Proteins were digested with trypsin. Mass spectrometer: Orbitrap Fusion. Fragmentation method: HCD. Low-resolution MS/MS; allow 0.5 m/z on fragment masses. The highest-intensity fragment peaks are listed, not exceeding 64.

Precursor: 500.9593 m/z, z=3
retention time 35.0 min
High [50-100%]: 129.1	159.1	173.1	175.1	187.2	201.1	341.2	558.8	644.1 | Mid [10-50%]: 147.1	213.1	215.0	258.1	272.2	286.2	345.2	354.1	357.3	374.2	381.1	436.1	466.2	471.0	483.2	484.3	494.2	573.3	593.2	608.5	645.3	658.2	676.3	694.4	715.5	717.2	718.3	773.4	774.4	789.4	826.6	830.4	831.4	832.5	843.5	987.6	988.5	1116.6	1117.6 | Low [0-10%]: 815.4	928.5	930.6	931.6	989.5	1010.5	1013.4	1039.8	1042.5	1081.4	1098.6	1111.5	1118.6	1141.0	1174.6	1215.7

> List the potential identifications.
ITAVEGVLKENVTK (prob. 0.99)

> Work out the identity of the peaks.
644.1 y12(2+), 129.1 y1-18, 187.2 a2, 558.8 y10(2+), 147.1 y1, 694.4 y13(2+), 831.4 y7, 987.6 y9, 608.5 y11(2+), 494.2 y9(2+), 1116.6 y10, 215.0 b2, 466.2 y8(2+), 258.1 a3, 286.2 b3, 357.3 a4, 988.5 y9 13C, 832.5 y7 13C, 1117.6 y10 13C, 930.6 y8, 1215.7 y11, 1098.6 y10-18

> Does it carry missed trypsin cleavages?
Total missed: 1 (after K9).

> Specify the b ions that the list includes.
b2 and b3.